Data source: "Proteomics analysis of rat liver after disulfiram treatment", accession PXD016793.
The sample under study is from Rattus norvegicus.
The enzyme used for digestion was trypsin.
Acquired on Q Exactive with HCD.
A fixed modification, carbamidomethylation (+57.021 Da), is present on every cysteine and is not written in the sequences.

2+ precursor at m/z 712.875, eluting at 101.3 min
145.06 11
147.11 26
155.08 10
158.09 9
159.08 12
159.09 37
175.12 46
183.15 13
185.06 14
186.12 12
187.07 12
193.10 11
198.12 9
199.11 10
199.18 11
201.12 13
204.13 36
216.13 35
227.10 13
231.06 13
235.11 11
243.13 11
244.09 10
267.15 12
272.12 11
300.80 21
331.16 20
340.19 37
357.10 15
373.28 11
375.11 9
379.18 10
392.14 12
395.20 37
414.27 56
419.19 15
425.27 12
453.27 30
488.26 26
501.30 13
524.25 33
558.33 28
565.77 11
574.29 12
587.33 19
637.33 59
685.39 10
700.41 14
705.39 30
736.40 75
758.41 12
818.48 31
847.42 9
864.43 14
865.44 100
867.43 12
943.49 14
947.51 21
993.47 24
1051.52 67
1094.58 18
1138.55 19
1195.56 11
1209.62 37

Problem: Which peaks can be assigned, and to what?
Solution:
147.11	y1
204.13	y2
414.27	y4
501.30	y5
558.33	y6
705.39	y7
818.48	y8
947.51	y9
1094.58	y10
1209.62	y11
216.13	b2
331.16	b3
867.43	b7
186.12	y2-H2O
198.12	b2-H2O
199.11	b2-NH3
993.47	b9-H2O
392.14	int. DFQ[Deamidated]

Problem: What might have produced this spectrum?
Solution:
#1 SKDFQ[Deamidated]LFGSPLGK: very high